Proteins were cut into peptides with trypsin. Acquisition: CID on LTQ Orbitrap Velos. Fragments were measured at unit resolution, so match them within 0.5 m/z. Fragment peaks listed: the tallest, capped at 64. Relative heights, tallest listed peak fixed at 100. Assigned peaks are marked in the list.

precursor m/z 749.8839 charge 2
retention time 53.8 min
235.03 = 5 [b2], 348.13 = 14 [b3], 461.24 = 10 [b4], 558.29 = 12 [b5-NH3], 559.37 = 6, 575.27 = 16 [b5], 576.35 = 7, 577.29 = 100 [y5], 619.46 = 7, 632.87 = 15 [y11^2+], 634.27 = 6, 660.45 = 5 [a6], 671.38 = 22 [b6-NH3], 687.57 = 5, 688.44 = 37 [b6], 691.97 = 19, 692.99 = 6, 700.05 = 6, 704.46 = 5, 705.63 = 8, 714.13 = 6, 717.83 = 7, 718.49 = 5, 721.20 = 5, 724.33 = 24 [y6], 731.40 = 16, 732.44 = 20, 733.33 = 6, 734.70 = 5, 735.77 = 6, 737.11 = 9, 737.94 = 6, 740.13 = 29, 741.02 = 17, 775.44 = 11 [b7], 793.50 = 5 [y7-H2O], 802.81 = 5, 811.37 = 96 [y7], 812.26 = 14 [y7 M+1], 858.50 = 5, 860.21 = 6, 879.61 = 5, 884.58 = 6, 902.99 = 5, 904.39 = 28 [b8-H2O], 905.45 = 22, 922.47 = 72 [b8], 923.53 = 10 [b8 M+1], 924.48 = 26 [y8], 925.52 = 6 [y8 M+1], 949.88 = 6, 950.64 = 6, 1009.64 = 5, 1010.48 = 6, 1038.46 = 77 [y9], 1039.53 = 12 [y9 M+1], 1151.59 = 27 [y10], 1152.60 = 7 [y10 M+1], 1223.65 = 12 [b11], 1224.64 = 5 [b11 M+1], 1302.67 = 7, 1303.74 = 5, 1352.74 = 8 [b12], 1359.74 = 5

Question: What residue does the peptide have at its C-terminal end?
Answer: It is lysine (K).

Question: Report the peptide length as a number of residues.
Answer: It has 13 residues.

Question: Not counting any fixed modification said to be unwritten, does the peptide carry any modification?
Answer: Affirmative: oxidation on M8.

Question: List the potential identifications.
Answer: AYIINISM[+15.9949]PGFEK, high

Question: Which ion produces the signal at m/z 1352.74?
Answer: Ion: b12. m/z: 1352.74. Corresponds to the first 12 residues (AYIINISMPGFE), charge 1+.

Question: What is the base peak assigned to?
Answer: The peak at m/z 577.29 belongs to y5, i.e. the last 5 residues (PGFEK), charge 1+.

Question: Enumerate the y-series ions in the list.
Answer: y5, y6, y7, y8, y9, y10 and y11.